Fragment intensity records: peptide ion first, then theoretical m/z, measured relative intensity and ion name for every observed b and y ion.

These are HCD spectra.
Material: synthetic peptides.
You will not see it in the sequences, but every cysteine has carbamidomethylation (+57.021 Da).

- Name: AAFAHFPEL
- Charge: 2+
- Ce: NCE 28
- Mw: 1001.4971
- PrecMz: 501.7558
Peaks
132.102 (999) y1
143.081 (767) b2
261.145 (56) y2
290.150 (118) b3
323.161 (66) b6^2+
358.197 (340) y3
361.187 (28) b4
371.687 (61) b7^2+
430.719 (205) y7^2+
436.208 (57) b8^2+
466.237 (52) y8^2+
498.246 (334) b5
505.266 (276) y4
642.325 (174) y5
645.314 (950) b6
713.362 (225) y6
742.367 (100) b7
860.430 (664) y7
871.410 (777) b8
931.467 (133) y8
//

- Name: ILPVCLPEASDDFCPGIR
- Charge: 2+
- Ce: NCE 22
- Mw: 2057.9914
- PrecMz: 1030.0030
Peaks
175.119 (10) y1
227.175 (18) b2
288.203 (1) y2
324.228 (16) b3
423.297 (17) b4
442.277 (37) y4
583.327 (61) b5
602.308 (14) y5
682.301 (14) y12^2+
696.411 (140) b6
738.843 (6) y13^2+
749.376 (14) y6
793.464 (2) b7
818.858 (27) y14^2+
864.403 (12) y7
916.919 (999) y16^2+
922.507 (7) b8
973.461 (38) y17^2+
979.430 (14) y8
993.544 (14) b9
1066.462 (39) y9
1080.576 (4) b10
1137.499 (19) y10
1266.542 (9) y11
1310.630 (2) b12
1363.595 (321) y12
1457.698 (6) b13
1476.679 (39) y13
1617.729 (12) b14
1636.709 (51) y14
1735.778 (6) y15
1832.831 (18) y16
1884.887 (3) b17
//

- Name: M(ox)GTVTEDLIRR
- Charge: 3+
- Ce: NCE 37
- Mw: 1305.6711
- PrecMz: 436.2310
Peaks
166.114 (8) y2^2+
175.119 (561) y1
205.064 (144) b2
222.656 (22) y3^2+
279.198 (999) y4^2+
306.112 (14) b3
331.220 (44) y2
336.711 (304) y5^2+
401.233 (183) y6^2+
444.304 (47) y3
451.756 (892) y7^2+
501.291 (395) y8^2+
551.814 (120) y9^2+
557.388 (65) y4
580.325 (180) y10^2+
672.415 (54) y5
801.458 (32) y6
902.505 (56) y7
//

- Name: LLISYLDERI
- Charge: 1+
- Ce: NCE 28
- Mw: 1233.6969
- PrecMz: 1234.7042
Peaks
288.203 (233) y2
417.246 (999) y3
532.273 (39) y4
590.355 (47) b5
1103.609 (111) b9
1121.620 (869) y9
//

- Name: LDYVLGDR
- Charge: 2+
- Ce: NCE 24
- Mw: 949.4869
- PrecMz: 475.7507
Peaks
175.119 (69) y1
229.118 (428) b2
290.146 (19) y2
347.167 (450) y3
361.695 (101) y6^2+
392.182 (371) b3
460.251 (999) y4
491.250 (140) b4
559.320 (455) y5
604.334 (29) b5
722.383 (821) y6
837.410 (391) y7
//

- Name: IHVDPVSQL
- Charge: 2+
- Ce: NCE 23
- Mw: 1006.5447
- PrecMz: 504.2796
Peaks
132.102 (195) y1
251.150 (76) b2
260.160 (175) y2
281.653 (36) b5^2+
331.187 (287) b6^2+
347.193 (240) y3
350.219 (85) b3
374.703 (146) b7^2+
438.732 (95) b8^2+
465.246 (216) b4
543.314 (44) y5
562.298 (285) b5
661.367 (999) b6
748.399 (260) b7
757.409 (9) y7
876.457 (373) b8
//

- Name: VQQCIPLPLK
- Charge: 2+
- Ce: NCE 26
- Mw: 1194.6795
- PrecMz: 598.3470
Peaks
147.113 (117) y1
228.134 (999) b2
356.193 (77) b3
357.250 (337) y3
484.784 (124) y8^2+
516.224 (20) b4
548.813 (104) y9^2+
567.386 (385) y5
629.308 (90) b5
680.471 (84) y6
839.444 (46) b7
840.501 (218) y7
//

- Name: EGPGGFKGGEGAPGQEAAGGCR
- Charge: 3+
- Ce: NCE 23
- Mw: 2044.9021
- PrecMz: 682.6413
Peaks
175.119 (7) y1
187.071 (7) b2
260.618 (4) y5^2+
335.150 (4) y2
341.146 (5) b4
360.658 (6) y7^2+
392.171 (20) y3
424.688 (17) y8^2+
449.193 (108) y4
487.222 (19) b11^2+
501.725 (999) y10^2+
520.230 (104) y5
522.741 (75) b12^2+
537.243 (25) y11^2+
545.235 (9) b6
565.754 (6) y12^2+
571.267 (15) b13^2+
591.267 (129) y6
599.778 (14) b14^2+
663.807 (33) b15^2+
673.330 (6) b7
720.309 (109) y7
728.329 (63) b16^2+
730.352 (6) b8
751.344 (7) y16^2+
763.847 (39) b17^2+
799.366 (30) b18^2+
824.878 (6) y17^2+
827.876 (7) b19^2+
848.368 (21) y8
853.389 (15) y18^2+
881.900 (9) y19^2+
905.389 (45) y9
916.416 (11) b10
930.426 (12) y20^2+
973.437 (10) b11
1002.442 (147) y10
1044.474 (271) b12
1198.549 (9) b14
//